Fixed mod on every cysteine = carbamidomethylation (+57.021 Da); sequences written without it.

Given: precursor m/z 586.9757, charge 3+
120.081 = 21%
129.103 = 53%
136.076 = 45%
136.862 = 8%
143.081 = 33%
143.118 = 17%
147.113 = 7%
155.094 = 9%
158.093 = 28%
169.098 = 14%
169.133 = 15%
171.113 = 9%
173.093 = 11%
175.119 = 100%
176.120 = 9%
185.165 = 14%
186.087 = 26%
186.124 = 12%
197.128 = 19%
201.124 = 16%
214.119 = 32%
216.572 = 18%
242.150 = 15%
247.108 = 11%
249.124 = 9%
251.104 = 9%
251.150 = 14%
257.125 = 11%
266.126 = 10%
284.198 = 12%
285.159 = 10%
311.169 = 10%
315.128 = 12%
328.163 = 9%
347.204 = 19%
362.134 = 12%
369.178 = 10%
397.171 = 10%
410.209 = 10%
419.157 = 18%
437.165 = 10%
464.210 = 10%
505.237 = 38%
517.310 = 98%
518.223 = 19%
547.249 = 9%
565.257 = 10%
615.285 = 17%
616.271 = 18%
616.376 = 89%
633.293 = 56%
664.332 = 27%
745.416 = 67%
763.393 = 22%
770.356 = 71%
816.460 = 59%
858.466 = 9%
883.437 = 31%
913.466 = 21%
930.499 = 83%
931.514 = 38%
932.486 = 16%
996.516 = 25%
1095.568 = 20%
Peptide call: KGDYTVVIIHQTNDR, probability 0.99
Theoretical neutral mass: 1757.9060 Da | Error: -0.4 ppm | Matched intensity: 35% | Bonds covered: 10 of 14 | Neutral mass: 1757.905 Da
Ions assigned: 136.076 Y immonium; 158.093 y1-NH3; 169.098 b2-NH3; 175.119 y1; 176.120 y1 M+1; 186.124 b2; 437.165 internal GDYT; 464.210 b4; 505.237 y4; 547.249 b5-H2O; 565.257 b5; 615.285 y5-H2O; 616.271 y5-NH3; 633.293 y5; 664.332 b6; 763.393 b7; 770.356 y6; 858.466 b8-H2O; 883.437 y7; 996.516 y8

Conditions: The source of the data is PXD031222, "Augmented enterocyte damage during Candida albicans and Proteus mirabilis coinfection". The study covers Candida albicans and Proteus mirabilis HI4320. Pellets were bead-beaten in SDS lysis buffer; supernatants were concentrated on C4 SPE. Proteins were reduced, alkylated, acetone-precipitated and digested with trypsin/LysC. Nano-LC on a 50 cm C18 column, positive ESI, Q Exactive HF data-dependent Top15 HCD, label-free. Sample conditions: strain: HI4320; medium: KBM cell culture medium; treatment: none (unconditioned medium); time: 5 h. Enzyme used for proteolysis: trypsin. Which instrument? Q Exactive HF.